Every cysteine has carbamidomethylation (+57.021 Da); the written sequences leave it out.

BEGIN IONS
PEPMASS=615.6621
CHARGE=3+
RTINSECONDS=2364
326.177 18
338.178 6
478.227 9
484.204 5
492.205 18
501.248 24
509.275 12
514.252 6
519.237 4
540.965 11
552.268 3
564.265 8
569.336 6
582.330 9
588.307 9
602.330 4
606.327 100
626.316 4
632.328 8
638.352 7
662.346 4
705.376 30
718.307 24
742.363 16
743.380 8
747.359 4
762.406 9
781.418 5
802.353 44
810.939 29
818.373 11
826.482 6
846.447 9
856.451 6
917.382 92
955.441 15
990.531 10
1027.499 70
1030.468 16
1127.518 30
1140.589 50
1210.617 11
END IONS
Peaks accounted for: y4 at 509.275 | y5 +P at 606.327 | y9 at 990.531 | y11++ +CL at 632.328 | b5 at 582.330 | b6 +C at 742.363 | b9 +LGD at 1027.499 | b9++ at 514.252 | b10 +L at 1140.589
Assignment: KPDQLCLGDLVPFTNK
Est. probability: 0.90
PTMs: only the fixed ones; Precursor error: +7.7 ppm; Explained intensity: 36%; Precursor neutral mass: 1843.964 Da

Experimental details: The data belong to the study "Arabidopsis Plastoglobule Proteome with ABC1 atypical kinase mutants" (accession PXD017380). Sample from Arabidopsis thaliana. Experimental condition: strain: Col-0; time: 2.5 weeks growth; medium: soil, 16 hour photoperiod. The proteins underwent trypsin digestion. Source instrument: Q Exactive.